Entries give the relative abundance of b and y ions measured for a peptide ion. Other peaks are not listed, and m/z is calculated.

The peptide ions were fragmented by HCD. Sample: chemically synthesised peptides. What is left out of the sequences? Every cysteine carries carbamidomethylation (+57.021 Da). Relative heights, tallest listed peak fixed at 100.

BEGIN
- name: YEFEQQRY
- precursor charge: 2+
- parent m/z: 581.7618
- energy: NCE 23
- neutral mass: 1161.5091
m/e,I,annotation
182.081,7,y1
293.113,79,b2
338.182,10,y2
435.709,25,y6++
440.182,11,b3
466.241,13,y3
569.224,6,b4
594.299,25,y4
697.283,3,b5
723.342,28,y5
825.341,2,b6
870.410,100,y6
981.442,4,b7
999.453,13,y7
END

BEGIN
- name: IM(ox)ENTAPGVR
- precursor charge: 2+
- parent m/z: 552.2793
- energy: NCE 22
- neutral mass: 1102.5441
m/e,I,annotation
261.127,50,b2
390.169,12,b3
428.262,56,y4
495.737,50,y9++
499.299,19,y5
504.212,6,b4
600.346,19,y6
605.260,6,b5
676.297,19,b6
714.389,19,y7
843.432,100,y8
END

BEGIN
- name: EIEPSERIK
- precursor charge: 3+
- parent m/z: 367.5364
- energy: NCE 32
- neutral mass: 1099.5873
m/e,I,annotation
147.113,17,y1
243.134,3,b2
260.197,5,y2
273.174,1,y4++
316.690,10,y5++
365.216,40,y6++
416.298,15,y3
486.280,3,y8++
545.341,20,y4
632.373,100,y5
729.425,6,y6
END

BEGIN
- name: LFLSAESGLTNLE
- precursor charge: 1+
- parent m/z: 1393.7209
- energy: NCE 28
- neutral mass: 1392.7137
m/e,I,annotation
261.160,51,b2
374.244,21,b3
375.187,17,y3
461.276,24,b4
476.235,37,y4
532.313,29,b5
589.319,16,y5
661.356,55,b6
733.373,45,y7
748.388,40,b7
805.409,100,b8
862.415,25,y8
918.493,51,b9
933.452,12,y9
1019.541,27,b10
1133.584,22,b11
1246.668,21,b12
END

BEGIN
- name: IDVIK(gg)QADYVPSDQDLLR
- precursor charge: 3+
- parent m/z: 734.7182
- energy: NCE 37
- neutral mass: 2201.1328
m/e,I,annotation
175.119,13,y1
229.118,17,b2
288.203,3,y2
328.187,17,b3
401.287,21,y3
441.271,3,b4
472.246,13,y8++
516.314,4,y4
644.373,24,y5
683.409,3,b5
759.400,12,y6
811.467,1,b6
846.432,32,y7
882.504,2,b7
943.484,100,y8
997.531,2,b8
1042.553,3,y9
1160.595,2,b9
1205.616,2,y10
1320.643,1,y11
1391.680,2,y12
END

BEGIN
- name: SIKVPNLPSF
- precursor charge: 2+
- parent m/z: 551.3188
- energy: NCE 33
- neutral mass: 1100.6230
m/e,I,annotation
166.086,15,y1
201.123,11,b2
253.118,26,y2
320.195,5,b6++
329.218,8,b3
350.171,100,y3
428.287,40,b4
463.255,8,y4
525.340,4,b5
639.382,26,b6
674.351,15,y6
752.466,41,b7
773.419,5,y7
901.514,21,y8
936.551,4,b9
END

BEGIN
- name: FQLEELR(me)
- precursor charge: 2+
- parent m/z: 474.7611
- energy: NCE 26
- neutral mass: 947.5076
m/e,I,annotation
189.135,4,y1
276.134,43,b2
302.219,9,y2
389.218,4,b3
401.227,3,y6++
431.261,7,y3
560.304,25,y4
673.388,100,y5
801.446,6,y6
END

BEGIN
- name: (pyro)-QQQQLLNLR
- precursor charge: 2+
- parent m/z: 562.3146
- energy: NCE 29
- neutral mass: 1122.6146
m/e,I,annotation
175.119,17,y1
240.098,36,b2
288.203,22,y2
368.156,43,b3
378.740,1,y6++
402.246,76,y3
442.769,5,y7++
496.215,59,b4
515.330,100,y4
609.299,31,b5
628.414,67,y5
722.383,2,b6
756.473,41,y6
884.531,10,y7
949.510,3,b8
END

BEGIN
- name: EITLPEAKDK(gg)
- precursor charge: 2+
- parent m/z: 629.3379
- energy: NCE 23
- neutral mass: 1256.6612
m/e,I,annotation
243.134,7,b2
261.156,2,y1
344.182,19,b3
376.183,1,y2
401.209,15,y6++
457.266,10,b4
457.751,3,y7++
504.278,2,y3
508.275,4,y8++
575.315,3,y4
704.357,2,y5
801.410,100,y6
914.494,7,y7
997.520,1,b9
1015.542,13,y8
END